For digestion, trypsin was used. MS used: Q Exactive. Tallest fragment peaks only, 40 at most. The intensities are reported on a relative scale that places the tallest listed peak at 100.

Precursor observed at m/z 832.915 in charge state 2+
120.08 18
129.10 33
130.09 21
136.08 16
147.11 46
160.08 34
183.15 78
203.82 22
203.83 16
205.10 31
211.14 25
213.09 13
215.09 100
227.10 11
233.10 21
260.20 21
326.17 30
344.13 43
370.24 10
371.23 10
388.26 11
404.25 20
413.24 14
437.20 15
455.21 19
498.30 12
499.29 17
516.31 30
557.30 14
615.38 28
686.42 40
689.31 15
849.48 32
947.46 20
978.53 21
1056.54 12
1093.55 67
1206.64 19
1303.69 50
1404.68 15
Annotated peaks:
129.10 → y1-H2O+
130.09 → y1-NH3+
136.08 → imm. Y
147.11 → y1+
183.15 → internal PI-CO
205.10 → a2+
211.14 → internal PI
215.09 → b2-H2O+
227.10 → internal EP
233.10 → b2+
260.20 → y2+
326.17 → internal PID
344.13 → b3-H2O+
370.24 → y3-H2O+
371.23 → y3-NH3+
388.26 → y3+
455.21 → internal EPID
498.30 → y4-H2O+
499.29 → y4-NH3+
516.31 → y4+
615.38 → y5+
686.42 → y6+
689.31 → internal PIDEYA
849.48 → y7+
978.53 → y8+
1093.55 → y9+
1206.64 → y10+
1303.69 → y11+
Peptide: MTEPIDEYAVQQLK [0.99]
PTMs: none; Formula: C73H117N17O25S; Theoretical neutral mass: 1663.8127 Da; Explained intensity: 80%; Cleavages seen: 12 of 13; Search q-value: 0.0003; Order not shown by the fragments: M1-T2